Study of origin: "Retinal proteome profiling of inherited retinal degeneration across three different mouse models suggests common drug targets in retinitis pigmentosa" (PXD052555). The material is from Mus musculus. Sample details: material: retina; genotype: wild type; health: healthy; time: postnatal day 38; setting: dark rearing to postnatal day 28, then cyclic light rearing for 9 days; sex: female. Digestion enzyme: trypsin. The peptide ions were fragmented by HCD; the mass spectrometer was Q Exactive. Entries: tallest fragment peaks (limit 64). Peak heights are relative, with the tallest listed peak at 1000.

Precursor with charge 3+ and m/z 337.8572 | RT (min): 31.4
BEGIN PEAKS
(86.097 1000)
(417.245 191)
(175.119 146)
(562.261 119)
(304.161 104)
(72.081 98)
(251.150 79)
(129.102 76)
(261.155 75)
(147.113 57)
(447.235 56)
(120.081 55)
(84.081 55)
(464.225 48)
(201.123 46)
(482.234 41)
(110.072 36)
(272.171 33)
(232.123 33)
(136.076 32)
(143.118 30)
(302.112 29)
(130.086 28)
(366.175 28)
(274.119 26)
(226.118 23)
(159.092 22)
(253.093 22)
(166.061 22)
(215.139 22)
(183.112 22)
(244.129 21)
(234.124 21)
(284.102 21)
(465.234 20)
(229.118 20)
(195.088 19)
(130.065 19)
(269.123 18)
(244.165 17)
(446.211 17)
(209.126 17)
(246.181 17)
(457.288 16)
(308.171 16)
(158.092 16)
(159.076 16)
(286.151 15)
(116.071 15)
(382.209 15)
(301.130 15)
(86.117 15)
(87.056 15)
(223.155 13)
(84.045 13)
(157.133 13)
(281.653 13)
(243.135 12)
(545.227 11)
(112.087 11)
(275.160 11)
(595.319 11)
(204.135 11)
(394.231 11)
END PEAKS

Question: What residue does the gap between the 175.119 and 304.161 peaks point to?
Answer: The gap comes to 129.042. The residue that fits is glutamate (E), residue mass 129.043.

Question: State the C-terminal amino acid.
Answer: R = arginine.

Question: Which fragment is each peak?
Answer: 84.045 (imm(E-H2O)) | 86.097 (imm(L/I)) | 110.072 (imm(H)) | 112.087 (imm(R-NH3)) | 158.092 (y1-NH3) | 175.119 (y1) | 183.112 (int. SI-H2O) | 195.088 (int. HG) | 201.123 (int. SI) | 209.126 (y3^2+) | 215.139 (int. LE-CO) | 223.155 (a2) | 243.135 (int. LE) | 251.150 (b2) | 286.151 (y2-H2O) | 304.161 (y2) | 308.171 (b3) | 417.245 (y3) | 464.225 (b5-H2O) | 482.234 (b5) | 595.319 (b6)

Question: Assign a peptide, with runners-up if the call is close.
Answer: LHGSSILER (very strong, 99%)

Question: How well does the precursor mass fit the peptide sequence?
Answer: The calculated m/z is 337.8576, so the error is -1.1 ppm.

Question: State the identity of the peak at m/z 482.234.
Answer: At m/z 482.234 the ion is b5, which denotes the first 5 residues (LHGSS), charge 1+.

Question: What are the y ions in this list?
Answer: y1, y2 and y3.